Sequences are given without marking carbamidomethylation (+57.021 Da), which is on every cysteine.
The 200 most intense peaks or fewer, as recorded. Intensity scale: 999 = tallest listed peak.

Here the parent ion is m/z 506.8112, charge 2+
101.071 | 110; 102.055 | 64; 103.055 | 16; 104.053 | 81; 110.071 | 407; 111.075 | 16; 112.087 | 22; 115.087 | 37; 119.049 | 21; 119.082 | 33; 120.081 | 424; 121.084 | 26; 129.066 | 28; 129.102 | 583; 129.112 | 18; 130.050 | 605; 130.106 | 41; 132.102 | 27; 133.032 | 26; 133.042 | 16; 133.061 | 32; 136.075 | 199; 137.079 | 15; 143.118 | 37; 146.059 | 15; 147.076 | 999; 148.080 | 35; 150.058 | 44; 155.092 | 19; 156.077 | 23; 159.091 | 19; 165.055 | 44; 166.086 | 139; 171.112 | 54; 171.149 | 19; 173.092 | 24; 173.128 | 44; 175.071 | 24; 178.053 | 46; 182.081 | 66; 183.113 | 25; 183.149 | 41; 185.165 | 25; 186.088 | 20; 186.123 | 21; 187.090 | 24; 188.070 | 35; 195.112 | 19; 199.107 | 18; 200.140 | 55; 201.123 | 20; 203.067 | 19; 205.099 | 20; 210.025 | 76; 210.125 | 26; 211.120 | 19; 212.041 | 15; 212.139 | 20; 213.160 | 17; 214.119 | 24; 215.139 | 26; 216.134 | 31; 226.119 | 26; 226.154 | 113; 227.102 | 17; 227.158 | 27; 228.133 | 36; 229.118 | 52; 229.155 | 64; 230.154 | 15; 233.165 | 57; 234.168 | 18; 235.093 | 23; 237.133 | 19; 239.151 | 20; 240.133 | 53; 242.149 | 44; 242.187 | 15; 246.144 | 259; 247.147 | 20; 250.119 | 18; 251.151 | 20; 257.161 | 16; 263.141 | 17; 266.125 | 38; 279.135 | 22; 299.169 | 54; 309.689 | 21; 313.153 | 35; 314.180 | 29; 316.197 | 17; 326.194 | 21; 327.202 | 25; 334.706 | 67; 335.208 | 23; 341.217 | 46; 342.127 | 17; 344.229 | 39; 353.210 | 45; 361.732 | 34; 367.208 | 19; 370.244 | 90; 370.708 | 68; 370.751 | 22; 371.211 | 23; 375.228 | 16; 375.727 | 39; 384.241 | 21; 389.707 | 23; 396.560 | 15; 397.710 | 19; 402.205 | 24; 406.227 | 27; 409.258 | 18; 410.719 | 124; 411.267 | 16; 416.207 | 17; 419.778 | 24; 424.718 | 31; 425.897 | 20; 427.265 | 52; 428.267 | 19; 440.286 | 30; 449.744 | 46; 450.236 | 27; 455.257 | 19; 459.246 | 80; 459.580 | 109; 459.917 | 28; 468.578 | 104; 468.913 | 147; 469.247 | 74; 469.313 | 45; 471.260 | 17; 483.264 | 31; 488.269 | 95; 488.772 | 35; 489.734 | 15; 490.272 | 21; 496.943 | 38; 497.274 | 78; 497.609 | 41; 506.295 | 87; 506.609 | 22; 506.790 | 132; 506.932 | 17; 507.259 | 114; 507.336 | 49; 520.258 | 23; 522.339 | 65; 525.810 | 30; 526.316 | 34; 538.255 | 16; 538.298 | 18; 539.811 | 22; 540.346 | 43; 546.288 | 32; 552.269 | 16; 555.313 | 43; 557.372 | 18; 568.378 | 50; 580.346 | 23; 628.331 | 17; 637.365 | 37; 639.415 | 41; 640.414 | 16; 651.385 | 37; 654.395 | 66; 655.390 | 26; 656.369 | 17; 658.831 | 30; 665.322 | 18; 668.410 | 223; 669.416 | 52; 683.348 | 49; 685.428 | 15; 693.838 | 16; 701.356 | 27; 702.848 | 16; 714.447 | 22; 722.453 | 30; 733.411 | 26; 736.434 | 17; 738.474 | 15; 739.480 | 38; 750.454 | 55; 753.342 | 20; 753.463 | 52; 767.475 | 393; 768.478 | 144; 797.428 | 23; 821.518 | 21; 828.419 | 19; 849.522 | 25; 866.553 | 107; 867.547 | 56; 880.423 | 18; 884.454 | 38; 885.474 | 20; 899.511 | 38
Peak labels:
101.07  Q immonium
129.07  y1-H2O
130.05  y1-NH3
143.12  a2
147.08  y1
148.08  y1 isotope
171.11  b2
228.13  y2-H2O
229.12  y2-NH3
246.14  y2
247.15  y2 isotope
299.17  b3
314.18  internal GQK
326.19  b6-NH3^2
327.20  y3-H2O
334.71  b6^2
335.21  b6^2 isotope
341.22  internal LQV
370.24  internal QKL
375.73  b7-NH3^2
384.24  b7^2
409.26  b4-H2O
427.27  b4
428.27  b4 isotope
440.29  internal LQVV
455.26  y4-H2O
469.31  internal KLQV
522.34  b5-H2O
540.35  b5
640.41  a6
651.39  b6-NH3
668.41  b6
669.42  b6 isotope
714.45  y6
739.48  a7
750.45  b7-NH3
767.48  b7
768.48  b7 isotope
849.52  b8-NH3
866.55  b8
Possible sequences:
1. LGQKLQVVQ	0.99
Intensity explained: 36%; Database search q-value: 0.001; Protein match: Core histone macro-H2A.1 (MACROH2A1, O75367); Position in protein: 193-201; Neutral mass: 1011.608 Da; Specificity: one end was not made by the enzyme; Residues the ladder does not order: L1-G2

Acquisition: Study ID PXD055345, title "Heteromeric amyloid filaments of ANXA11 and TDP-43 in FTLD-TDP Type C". The sample is from Homo sapiens. Experimental condition: material: prefrontal cortex, sarkosyl-insoluble filament extract; clinical group: FTLD-TDP type C; extract: sarkosyl-insoluble, chymotrypsin digest; fraction: 3. Enzyme: chymotrypsin. Fragmentation by HCD; spectra measured on Q Exactive Plus.